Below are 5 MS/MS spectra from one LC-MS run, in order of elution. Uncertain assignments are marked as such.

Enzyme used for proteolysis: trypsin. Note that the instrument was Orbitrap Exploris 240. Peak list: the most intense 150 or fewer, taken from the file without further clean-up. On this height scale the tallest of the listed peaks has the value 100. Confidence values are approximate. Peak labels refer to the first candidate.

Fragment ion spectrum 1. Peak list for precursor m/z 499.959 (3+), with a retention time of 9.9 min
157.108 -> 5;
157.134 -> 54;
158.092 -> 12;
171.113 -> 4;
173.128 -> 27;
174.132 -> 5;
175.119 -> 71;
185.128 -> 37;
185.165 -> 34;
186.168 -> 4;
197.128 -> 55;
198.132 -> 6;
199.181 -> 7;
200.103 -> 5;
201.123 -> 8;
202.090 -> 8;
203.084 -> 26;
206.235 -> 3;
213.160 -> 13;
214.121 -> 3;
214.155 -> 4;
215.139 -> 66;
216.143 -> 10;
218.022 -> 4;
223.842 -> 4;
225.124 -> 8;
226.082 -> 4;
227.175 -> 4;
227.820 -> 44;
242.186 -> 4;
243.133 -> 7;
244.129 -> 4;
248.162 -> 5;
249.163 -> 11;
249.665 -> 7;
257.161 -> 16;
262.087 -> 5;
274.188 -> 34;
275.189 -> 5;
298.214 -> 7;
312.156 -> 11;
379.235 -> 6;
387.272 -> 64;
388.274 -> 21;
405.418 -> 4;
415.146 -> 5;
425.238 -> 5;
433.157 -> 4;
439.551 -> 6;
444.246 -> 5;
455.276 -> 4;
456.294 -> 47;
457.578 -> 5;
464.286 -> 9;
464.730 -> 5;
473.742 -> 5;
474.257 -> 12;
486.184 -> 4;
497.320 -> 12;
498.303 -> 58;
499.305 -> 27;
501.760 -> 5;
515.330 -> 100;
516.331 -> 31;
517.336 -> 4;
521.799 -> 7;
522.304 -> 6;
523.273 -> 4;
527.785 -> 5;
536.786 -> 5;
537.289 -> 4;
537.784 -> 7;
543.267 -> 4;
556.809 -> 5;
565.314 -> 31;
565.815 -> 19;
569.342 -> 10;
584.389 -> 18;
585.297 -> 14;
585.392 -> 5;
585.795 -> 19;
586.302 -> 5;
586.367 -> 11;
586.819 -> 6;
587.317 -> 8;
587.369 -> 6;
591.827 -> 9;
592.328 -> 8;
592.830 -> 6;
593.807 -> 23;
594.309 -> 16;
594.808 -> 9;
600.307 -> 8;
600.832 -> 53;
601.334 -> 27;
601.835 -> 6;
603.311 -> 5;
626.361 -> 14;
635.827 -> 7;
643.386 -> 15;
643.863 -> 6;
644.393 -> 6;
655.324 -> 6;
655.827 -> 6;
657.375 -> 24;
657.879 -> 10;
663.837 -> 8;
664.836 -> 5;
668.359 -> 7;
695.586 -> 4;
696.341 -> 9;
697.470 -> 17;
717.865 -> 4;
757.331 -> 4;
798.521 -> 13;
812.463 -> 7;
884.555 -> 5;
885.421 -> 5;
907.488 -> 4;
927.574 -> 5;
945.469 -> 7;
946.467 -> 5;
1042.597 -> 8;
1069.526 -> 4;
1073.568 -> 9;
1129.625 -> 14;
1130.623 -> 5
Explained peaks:
- y1, 175.12
- y4, 456.29
- y5, 584.39
- y6, 697.47
- y7, 798.52
- y8, 927.57
- y8²⁺, 464.29
- y10, 1129.63
- y10²⁺, 565.31
- y11²⁺, 600.83
- y12²⁺, 657.38
- b2, 185.13
- b3, 298.21
- b10²⁺, 521.80
- y1-H2O, 157.11
- y1-NH3, 158.09
- y8-H2O²⁺, 455.28
- y10-NH3²⁺, 556.81
- y11-H2O²⁺, 591.83
- a2, 157.13
- internal SDET, 433.16
- b10²⁺+i, 522.30
- y10²⁺+i, 565.82
- y5+i, 585.39
- y11-H2O²⁺+i, 592.33
- y11-H2O²⁺+2i, 592.83
- y11²⁺+i, 601.33
- y11²⁺+2i, 601.84
- y12²⁺+i, 657.88
- y10+i, 1130.62
Matches:
1. ALIASDETLKPALR, 99%
Molecular formula: C66H116N18O21
Monoisotopic mass: 1496.8562 Da
Matched intensity: 31%
Backbone bonds with an ion: 9 of 13
Stretches of unproven order: A1-L2, S5-D6, P11-L13

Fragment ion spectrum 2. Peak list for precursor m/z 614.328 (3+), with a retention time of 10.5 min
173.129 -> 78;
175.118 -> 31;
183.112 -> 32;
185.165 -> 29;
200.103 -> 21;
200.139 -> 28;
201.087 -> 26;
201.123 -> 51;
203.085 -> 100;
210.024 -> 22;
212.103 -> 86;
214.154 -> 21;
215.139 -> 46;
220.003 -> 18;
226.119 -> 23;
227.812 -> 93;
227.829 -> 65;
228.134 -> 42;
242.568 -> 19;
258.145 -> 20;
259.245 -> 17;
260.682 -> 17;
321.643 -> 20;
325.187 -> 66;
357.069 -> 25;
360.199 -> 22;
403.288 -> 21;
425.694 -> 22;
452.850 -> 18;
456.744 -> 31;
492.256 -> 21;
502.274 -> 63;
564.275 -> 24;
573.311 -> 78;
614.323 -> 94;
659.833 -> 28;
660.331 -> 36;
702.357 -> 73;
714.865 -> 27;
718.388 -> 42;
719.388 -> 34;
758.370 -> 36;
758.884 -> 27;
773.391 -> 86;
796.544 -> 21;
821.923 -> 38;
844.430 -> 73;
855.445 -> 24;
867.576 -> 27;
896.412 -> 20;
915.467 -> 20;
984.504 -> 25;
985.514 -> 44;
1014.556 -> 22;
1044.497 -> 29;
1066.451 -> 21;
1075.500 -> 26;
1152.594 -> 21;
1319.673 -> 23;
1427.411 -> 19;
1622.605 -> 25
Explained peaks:
- y6, 718.39
- y7, 855.45
- y12²⁺, 659.83
- b2, 212.10
- b3, 325.19
- y2-NH3, 258.15
- y12²⁺+i, 660.33
- y6+i, 719.39
Matches:
1. PNLVVFSGTAHPQFAQK, 90%
Molecular formula: C85H129N23O23
Monoisotopic mass: 1839.9632 Da
Matched intensity: 15%
Backbone bonds with an ion: 5 of 16
Stretches of unproven order: P1-N2, F6-A10, P12-K17

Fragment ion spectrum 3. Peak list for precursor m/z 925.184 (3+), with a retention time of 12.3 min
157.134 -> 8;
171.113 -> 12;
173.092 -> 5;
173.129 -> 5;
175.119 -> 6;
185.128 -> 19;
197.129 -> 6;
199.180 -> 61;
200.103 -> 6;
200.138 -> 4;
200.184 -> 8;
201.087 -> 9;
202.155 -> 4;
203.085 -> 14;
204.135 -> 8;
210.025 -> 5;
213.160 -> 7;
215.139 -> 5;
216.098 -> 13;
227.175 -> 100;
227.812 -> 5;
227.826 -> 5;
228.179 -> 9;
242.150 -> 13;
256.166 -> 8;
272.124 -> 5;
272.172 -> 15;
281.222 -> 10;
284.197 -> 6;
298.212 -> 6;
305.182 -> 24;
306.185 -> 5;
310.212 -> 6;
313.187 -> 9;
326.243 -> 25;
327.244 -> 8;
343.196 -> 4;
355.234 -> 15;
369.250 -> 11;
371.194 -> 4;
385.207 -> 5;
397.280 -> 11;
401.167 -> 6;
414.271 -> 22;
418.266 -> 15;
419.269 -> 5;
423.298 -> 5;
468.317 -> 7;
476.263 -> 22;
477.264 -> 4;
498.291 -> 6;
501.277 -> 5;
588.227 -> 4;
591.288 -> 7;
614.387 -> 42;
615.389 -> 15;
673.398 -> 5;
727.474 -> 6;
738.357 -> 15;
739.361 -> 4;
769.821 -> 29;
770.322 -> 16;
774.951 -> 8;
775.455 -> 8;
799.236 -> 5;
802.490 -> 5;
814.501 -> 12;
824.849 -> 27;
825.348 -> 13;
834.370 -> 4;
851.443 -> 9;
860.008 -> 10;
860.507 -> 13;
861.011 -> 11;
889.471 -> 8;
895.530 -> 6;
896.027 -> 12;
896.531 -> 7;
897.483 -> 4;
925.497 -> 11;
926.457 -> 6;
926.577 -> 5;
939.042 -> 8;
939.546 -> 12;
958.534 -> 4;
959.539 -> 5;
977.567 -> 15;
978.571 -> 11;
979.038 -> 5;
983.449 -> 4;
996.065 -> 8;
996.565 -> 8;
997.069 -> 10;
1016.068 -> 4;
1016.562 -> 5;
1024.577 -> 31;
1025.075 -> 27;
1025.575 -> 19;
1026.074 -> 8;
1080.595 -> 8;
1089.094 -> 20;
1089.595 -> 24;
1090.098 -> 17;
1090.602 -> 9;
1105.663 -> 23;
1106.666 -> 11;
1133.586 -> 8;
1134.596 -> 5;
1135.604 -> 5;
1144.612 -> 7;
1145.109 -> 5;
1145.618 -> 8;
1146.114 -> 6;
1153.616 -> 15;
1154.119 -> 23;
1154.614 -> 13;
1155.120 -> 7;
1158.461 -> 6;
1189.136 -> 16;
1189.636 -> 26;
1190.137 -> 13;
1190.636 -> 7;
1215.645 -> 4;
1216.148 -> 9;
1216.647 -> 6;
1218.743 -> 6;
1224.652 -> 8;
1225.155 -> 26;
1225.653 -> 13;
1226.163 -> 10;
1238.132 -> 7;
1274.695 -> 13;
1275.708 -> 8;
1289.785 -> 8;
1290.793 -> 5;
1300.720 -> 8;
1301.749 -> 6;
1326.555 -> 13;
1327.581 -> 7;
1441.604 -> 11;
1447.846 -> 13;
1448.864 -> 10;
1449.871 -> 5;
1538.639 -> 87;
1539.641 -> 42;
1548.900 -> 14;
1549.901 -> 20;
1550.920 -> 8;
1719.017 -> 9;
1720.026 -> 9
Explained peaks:
- y2, 204.14
- y3, 305.18
- y4, 418.27
- y6, 614.39
- y7, 727.47
- y8, 814.50
- y9, 977.57
- y10, 1105.66
- y11, 1218.74
- y12, 1289.79
- y14, 1447.85
- y15, 1548.90
- y15²⁺, 774.95
- y17, 1719.02
- y17²⁺, 860.01
- y18²⁺, 895.53
- y19²⁺, 939.04
- y20²⁺, 996.07
- y21²⁺, 1024.58
- y22²⁺, 1089.09
- y23²⁺, 1153.62
- y24²⁺, 1189.14
- y25²⁺, 1224.65
- b2, 227.18
- b3, 326.24
- b4, 397.28
- b5, 468.32
- y7-H2O²⁺, 355.23
- y21-NH3²⁺, 1016.07
- y23-H2O²⁺, 1144.61
- y25-H2O²⁺, 1215.65
- y25-NH3²⁺, 1216.15
- a2, 199.18
- internal AI-CO, 157.13
- internal VA, 171.11
- internal TA, 173.09
- internal AI, 185.13
- internal PV, 197.13
- internal AE, 201.09
- internal LV, 213.16
- internal IT, 215.14
- internal SAG, 216.10
- internal VAA, 242.15
- internal AAE, 272.12
- internal LVA, 284.20
- internal LPV, 310.21
- internal AGIT, 343.20
- internal VAAE, 371.19
- internal AAEE, 401.17
- internal TAIK, 414.27
- internal LPVL, 423.30
- a2+i, 200.18
- b2+i, 228.18
- y3+i, 306.19
- b3+i, 327.24
- y4+i, 419.27
- y6+i, 615.39
- y15²⁺+i, 775.46
- y17²⁺+i, 860.51
- y17²⁺+2i, 861.01
- y18²⁺+i, 896.03
- y18²⁺+2i, 896.53
- y19²⁺+i, 939.55
- y9+i, 978.57
- y20²⁺+i, 996.57
- y20²⁺+2i, 997.07
- y21-NH3²⁺+i, 1016.56
- y21²⁺+i, 1025.08
- y21²⁺+2i, 1025.58
- y21²⁺+3i, 1026.07
- y22²⁺+i, 1089.60
- y22²⁺+2i, 1090.10
- y22²⁺+3i, 1090.60
- y10+i, 1106.67
- y23-H2O²⁺+i, 1145.11
- y23-H2O²⁺+2i, 1145.62
- y23-H2O²⁺+3i, 1146.11
- y23²⁺+i, 1154.12
- y23²⁺+2i, 1154.61
- y23²⁺+3i, 1155.12
- y24²⁺+i, 1189.64
- y24²⁺+2i, 1190.14
- y24²⁺+3i, 1190.64
- y25-NH3²⁺+i, 1216.65
- y12+i, 1290.79
- y15+i, 1549.90
- y17+i, 1720.03
Matches:
1. LLVAAEEGNSAGITGTAIKYSLPVLTGK, 99%
Molecular formula: C124H209N31O40
Monoisotopic mass: 2772.5273 Da
Matched intensity: 63%
Backbone bonds with an ion: 22 of 27
Stretches of unproven order: G12-I13, G15-T16, P23-V24, G27-K28

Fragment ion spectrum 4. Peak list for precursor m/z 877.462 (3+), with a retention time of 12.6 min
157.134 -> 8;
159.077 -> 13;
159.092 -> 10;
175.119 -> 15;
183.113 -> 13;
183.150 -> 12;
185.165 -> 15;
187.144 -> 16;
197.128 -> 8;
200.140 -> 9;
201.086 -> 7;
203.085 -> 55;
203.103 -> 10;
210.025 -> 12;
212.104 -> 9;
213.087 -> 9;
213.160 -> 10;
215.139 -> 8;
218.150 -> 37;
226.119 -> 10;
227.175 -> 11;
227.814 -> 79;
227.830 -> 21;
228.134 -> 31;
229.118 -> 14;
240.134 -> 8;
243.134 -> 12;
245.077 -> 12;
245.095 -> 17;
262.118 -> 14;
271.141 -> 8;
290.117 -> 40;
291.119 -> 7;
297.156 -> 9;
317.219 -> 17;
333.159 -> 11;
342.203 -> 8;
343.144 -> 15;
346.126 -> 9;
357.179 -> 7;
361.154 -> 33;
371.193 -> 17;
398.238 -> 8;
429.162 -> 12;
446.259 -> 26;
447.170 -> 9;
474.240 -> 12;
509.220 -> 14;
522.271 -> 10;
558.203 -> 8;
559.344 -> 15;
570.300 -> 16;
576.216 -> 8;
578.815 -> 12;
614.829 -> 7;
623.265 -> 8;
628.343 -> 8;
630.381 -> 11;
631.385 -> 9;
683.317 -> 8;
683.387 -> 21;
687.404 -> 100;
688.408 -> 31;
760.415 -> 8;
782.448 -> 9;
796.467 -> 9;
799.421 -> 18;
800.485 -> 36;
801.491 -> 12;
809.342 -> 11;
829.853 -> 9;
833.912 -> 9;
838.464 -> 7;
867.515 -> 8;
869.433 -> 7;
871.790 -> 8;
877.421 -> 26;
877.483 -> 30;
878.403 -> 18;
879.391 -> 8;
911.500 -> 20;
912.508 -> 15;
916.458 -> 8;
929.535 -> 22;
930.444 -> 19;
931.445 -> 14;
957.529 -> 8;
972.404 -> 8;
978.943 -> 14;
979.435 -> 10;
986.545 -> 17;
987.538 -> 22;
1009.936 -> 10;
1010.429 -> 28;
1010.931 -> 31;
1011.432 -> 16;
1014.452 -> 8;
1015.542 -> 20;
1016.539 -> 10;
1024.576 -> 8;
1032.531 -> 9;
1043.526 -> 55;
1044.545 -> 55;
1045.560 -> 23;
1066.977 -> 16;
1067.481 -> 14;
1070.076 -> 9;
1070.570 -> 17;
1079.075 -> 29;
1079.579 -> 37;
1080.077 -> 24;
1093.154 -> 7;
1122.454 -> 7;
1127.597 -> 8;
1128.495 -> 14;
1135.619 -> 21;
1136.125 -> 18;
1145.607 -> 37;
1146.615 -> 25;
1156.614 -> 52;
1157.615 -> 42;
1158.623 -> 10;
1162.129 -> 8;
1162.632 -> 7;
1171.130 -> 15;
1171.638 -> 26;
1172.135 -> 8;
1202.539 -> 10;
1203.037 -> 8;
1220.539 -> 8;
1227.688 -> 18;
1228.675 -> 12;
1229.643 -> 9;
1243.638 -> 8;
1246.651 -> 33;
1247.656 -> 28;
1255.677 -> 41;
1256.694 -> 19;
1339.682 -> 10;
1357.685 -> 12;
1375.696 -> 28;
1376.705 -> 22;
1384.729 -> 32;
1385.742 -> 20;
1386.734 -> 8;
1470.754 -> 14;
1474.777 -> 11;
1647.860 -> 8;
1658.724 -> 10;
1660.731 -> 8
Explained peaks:
- y2, 218.15
- y3, 317.22
- y4, 446.26
- y5, 559.34
- y6, 630.38
- y7, 687.40
- y8, 800.49
- y9, 929.54
- y10, 1044.55
- y11, 1145.61
- y12, 1246.65
- y13, 1375.70
- y14, 1474.78
- y18²⁺, 957.53
- y21²⁺, 1079.08
- y22²⁺, 1135.62
- y23²⁺, 1171.13
- b2, 159.08
- b3, 290.12
- b4, 361.15
- b5, 474.24
- b10, 930.44
- b11, 1043.53
- b11²⁺, 522.27
- b12, 1156.61
- b12²⁺, 578.82
- b13, 1255.68
- b13²⁺, 628.34
- b14, 1384.73
- y2-H2O, 200.14
- y11-H2O, 1127.60
- y12-NH3, 1229.64
- y12-H2O²⁺, 614.83
- y13-H2O, 1357.69
- y21-H2O²⁺, 1070.08
- y21-NH3²⁺, 1070.57
- y23-H2O²⁺, 1162.13
- b4-H2O, 343.14
- b12-NH3²⁺, 570.30
- a3, 262.12
- a4, 333.16
- a11, 1015.54
- a13, 1227.69
- p-NH3³⁺, 871.79
- internal LV-CO, 185.17
- internal AM, 203.09
- internal TT, 203.10
- internal LV, 213.16
- internal EI-CO, 215.14
- internal IL, 227.18
- internal VE, 229.12
- internal EI, 243.13
- internal DE, 245.08
- internal LVE, 342.20
- internal TDE, 346.13
- internal LGAD, 357.18
- internal EIGA, 371.19
- internal ETTD, 447.17
- b3+i, 291.12
- y6+i, 631.39
- y7+i, 688.41
- y8+i, 801.49
- b10+i, 931.45
- a11+i, 1016.54
- y21²⁺+i, 1079.58
- y21²⁺+2i, 1080.08
- y22²⁺+i, 1136.13
- y11+i, 1146.62
- b12+i, 1157.62
- b12+2i, 1158.62
- y23-H2O²⁺+i, 1162.63
- y23²⁺+i, 1171.64
- y23²⁺+2i, 1172.14
- y12+i, 1247.66
- y13+i, 1376.71
- b14+i, 1385.74
- b14+2i, 1386.73
Matches:
1. SAMALGADRGILVETTDEIGALEVAK, 99%
Molecular formula: C112H192N30O40S
Monoisotopic mass: 2629.3633 Da
Matched intensity: 61%
Backbone bonds with an ion: 20 of 25
Stretches of unproven order: S1-A2, G6-D8, R9-G10, A25-K26

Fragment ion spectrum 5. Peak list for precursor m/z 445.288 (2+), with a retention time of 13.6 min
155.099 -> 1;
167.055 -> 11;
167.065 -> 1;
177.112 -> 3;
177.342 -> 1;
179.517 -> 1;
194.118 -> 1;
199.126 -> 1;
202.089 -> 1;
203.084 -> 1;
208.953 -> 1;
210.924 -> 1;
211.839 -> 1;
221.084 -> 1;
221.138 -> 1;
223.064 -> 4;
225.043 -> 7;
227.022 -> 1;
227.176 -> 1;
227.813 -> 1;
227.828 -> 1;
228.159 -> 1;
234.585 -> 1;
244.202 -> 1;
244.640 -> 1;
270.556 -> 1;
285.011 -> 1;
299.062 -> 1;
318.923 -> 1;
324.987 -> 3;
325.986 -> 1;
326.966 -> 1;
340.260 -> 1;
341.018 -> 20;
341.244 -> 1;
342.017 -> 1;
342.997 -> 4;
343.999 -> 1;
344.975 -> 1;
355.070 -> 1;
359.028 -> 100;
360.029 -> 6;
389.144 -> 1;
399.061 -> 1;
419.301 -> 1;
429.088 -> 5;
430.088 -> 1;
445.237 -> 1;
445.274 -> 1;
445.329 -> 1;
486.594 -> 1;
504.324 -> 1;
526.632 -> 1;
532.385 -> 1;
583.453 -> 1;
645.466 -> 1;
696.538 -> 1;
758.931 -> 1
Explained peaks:
- b2, 227.18
- b3, 340.26
- y4-H2O, 445.27
Matches:
1. IILSSTKK, 60%